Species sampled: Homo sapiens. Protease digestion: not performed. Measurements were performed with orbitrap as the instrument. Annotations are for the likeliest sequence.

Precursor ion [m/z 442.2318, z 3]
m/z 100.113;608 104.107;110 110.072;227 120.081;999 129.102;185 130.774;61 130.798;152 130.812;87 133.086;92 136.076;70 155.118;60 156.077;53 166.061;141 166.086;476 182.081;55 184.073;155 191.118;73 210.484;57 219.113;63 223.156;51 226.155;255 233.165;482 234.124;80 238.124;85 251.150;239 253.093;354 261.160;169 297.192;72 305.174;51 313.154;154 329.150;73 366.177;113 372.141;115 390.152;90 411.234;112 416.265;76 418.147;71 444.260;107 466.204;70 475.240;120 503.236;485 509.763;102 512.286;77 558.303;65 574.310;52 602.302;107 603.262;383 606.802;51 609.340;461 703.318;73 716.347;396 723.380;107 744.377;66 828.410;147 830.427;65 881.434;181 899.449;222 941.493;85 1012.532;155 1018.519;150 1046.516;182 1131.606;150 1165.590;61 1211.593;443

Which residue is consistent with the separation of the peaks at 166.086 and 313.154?
The interval measures 147.068 and matches phenylalanine (F), residue mass 147.068.

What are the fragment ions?
y(1) +F 166.09, y(2) +F 313.15, y(4) +KA 512.29, y(5) +P 609.34, y(5)^2+ 305.17, y(6) +N 723.38, y(10) 1211.59, b(2) +IH 251.15, b(3) +D 366.18, b(4) +H 503.24, b(5) +V 602.30, b(6) +N 716.35, b(8) +PK 941.49, b(9) +A 1012.53, a(2) 223.16, a(4) 475.24, a(5) 574.31, int(AF-28) 191.12, int(AF) 219.11, int(PK) 226.16, int(HD) 253.09, int(PKA) 297.19, int(HDH) 390.15, int(NPKA) 411.23, int(PKAF) 444.26, int(DHVN) 466.20, imm(H) 110.07, imm(F) 120.08

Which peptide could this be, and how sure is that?
IHDHVNPKAFF
P(correct): 0.99
Lower-ranked matches: n/a

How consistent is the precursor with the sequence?
Compared with the calculated m/z (442.2314), the error amounts to +0.9 ppm.

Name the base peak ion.
The signal at m/z 120.081 is annotated imm(F): the immonium ion of phenylalanine.

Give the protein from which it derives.
Indoleamine 2,3-dioxygenase 1 (IDO1, P14902), residues 217 to 227.

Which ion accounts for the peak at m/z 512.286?
What appears at m/z 512.286 is y(4), namely the last 4 residues (KAFF), charge 1+.